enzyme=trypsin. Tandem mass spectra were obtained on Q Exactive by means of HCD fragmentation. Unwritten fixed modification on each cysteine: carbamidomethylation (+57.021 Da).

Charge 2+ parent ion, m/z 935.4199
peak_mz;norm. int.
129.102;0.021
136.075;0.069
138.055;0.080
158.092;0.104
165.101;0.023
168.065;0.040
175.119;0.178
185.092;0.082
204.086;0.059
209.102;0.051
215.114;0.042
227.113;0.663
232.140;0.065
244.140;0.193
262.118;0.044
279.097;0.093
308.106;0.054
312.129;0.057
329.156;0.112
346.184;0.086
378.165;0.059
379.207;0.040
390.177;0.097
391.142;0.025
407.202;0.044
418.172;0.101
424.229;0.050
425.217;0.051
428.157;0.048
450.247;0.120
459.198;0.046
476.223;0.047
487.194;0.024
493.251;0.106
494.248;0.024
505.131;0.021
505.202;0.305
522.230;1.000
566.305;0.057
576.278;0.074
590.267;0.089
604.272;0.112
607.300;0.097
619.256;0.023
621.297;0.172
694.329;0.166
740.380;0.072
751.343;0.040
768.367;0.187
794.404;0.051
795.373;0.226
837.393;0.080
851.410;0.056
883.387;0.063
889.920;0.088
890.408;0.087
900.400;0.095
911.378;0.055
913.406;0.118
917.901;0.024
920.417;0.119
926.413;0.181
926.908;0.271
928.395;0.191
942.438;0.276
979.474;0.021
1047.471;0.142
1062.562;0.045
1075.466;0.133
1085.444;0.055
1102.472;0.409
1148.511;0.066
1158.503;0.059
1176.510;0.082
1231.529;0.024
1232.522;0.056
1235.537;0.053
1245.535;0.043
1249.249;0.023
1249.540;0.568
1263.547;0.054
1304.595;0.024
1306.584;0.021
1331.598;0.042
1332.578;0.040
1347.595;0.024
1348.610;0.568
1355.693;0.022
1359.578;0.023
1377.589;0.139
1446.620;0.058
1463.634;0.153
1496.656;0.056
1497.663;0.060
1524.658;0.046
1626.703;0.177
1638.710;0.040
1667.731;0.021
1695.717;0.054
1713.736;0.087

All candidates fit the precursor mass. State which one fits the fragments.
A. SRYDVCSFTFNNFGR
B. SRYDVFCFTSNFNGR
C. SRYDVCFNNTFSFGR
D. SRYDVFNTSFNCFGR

B, SRYDVFCFTSNFNGR. Ion types: b and y; matched: 17 for A, 26 for B, 15 for C and 16 for D.

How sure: 99%
Annotation: imm(Y) = 136.075; y1-17 = 158.092; y1 = 175.119; y2-17 = 215.114; b2-17 = 227.113; y2 = 232.140; b2 = 244.140; internal-NF = 262.118; internal-YD = 279.097; internal-FC = 308.106; y3-17 = 329.156; y3 = 346.184; internal-YDV = 378.165; a3 = 379.207; b3-17 = 390.177; b3 = 407.202; y4-17 = 476.223; y4 = 493.251; b4-17 = 505.202; b4 = 522.230; y5-17 = 590.267; b5-17 = 604.272; y5 = 607.300; b5 = 621.297; y6 = 694.329; b6-17 = 751.343; b6 = 768.367; y7 = 795.373; y14-17^2+ = 883.387; a7 = 900.400; b7-17 = 911.378; precursor-18^2+ = 926.413; precursor-17^2+ = 926.908; b7 = 928.395; y8 = 942.438; a8 = 1047.471; b8 = 1075.466; y9-17 = 1085.444; y9 = 1102.472; a9 = 1148.511; b9-18 = 1158.503; b9 = 1176.510; y10-18 = 1231.529; y10-17 = 1232.522; b10-18 = 1245.535; y10 = 1249.540; b10 = 1263.547; y11 = 1348.610; b11-18 = 1359.578; b11 = 1377.589; y12-17 = 1446.620; y12 = 1463.634; a12 = 1496.656; a12 M+1 = 1497.663; b12 = 1524.658; y13 = 1626.703; b13 = 1638.710; a14 = 1667.731; b14 = 1695.717